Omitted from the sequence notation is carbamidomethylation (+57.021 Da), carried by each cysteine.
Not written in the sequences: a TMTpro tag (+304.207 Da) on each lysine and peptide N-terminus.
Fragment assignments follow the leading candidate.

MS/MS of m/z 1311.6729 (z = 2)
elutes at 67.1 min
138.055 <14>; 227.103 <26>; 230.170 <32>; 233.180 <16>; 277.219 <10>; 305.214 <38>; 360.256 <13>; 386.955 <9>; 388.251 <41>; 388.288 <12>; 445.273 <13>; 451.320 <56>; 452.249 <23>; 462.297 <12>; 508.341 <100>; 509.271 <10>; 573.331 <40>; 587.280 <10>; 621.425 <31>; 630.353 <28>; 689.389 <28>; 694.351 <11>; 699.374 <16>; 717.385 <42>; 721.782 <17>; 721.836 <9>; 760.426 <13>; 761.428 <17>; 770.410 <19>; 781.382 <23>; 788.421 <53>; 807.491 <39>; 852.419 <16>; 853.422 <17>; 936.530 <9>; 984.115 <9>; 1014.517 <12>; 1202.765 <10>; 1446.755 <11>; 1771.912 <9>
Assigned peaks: cleaved tag = 305.214, b2-CH4SO = 445.273, y1 = 451.320, b1 = 452.249, y2 = 508.341, b2 = 509.271, b3-CH4SO = 573.331, int. PEVNF = 587.280, y3 = 621.425, b4-CH4SO = 630.353, b4 = 694.351, b5-CH4SO = 717.385, b5 = 781.382, b6-CH4SO = 788.421, y5 = 807.491, b6 = 852.419, b6 isotope = 853.422, y6 = 936.530, b8-CH4SO = 1014.517
Top hit: M(ox)GQGSAPEVNFTFEGEIGK - 99%
Calculated monoisotopic mass: 2621.3292 Da
Precursor error: +0.8 ppm
Backbone bonds with an ion: 10 of 18
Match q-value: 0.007
Organism: Rattus norvegicus
Order not shown by the fragments: Q3-G4, P7-F13, G15-E16

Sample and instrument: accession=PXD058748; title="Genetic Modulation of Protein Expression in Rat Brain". Derived from Rattus norvegicus. Sample details: material: whole brain. The digest was prepared with trypsin. Acquired on Orbitrap Fusion with HCD.